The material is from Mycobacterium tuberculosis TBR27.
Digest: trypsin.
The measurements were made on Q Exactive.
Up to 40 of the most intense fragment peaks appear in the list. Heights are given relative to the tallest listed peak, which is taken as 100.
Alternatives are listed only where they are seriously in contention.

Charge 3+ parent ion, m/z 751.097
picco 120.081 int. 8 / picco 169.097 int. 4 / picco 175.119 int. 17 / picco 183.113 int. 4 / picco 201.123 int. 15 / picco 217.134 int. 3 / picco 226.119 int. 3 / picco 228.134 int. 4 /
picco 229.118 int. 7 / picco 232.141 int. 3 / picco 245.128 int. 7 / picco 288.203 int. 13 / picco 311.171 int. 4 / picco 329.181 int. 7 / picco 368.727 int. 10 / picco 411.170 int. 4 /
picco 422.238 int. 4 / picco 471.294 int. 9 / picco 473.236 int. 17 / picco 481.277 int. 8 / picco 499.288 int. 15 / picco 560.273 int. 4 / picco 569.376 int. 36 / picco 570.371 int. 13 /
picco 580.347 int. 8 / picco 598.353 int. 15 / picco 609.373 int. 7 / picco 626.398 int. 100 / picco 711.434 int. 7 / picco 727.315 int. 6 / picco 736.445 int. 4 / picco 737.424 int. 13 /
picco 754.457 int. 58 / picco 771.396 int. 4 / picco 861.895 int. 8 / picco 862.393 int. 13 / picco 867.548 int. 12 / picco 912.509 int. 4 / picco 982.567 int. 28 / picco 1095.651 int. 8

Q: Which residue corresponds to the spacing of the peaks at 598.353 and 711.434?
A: Subtraction gives 113.081, which matches the residue mass of leucine or isoleucine (L/I) (113.084).

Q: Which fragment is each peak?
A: 175.119 = y1; 288.203 = y2; 569.376 = y5; 626.398 = y6; 754.457 = y7; 867.548 = y8; 982.567 = y9; 1095.651 = y10; 228.134 = b3; 329.181 = b4; 499.288 = b6; 598.353 = b7; 711.434 = b8; 912.509 = b10; 609.373 = y6-NH3; 737.424 = y7-NH3; 311.171 = b4-H2O; 481.277 = b6-H2O; 580.347 = b7-H2O; 471.294 = a6; 169.097 = internal-PA; 183.113 = internal-VT-H2O; 201.123 = internal-VT; 217.134 = internal-PF-CO; 226.119 = internal-GPA; 229.118 = internal-LD; 245.128 = internal-PF; 473.236 = internal-PFLD; 120.081 = imm. F; 570.371 = y5 M+1

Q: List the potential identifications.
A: AGVTGLVLNSPFLDLQGPAILR - 0.99

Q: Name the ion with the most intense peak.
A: The peak at m/z 626.398 is the ion y6, which here means the last 6 residues (GPAILR), charge 1+.

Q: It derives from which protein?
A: Alpha/beta hydrolase (A4S10_02978, A0A045JEB3), residues 155 to 176 (other genes whose proteins hold it: 2).

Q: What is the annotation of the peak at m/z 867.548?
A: The peak at m/z 867.548 is the ion y8, which here means the last 8 residues (LQGPAILR), charge 1+.

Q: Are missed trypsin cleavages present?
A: Missed cleavages: none.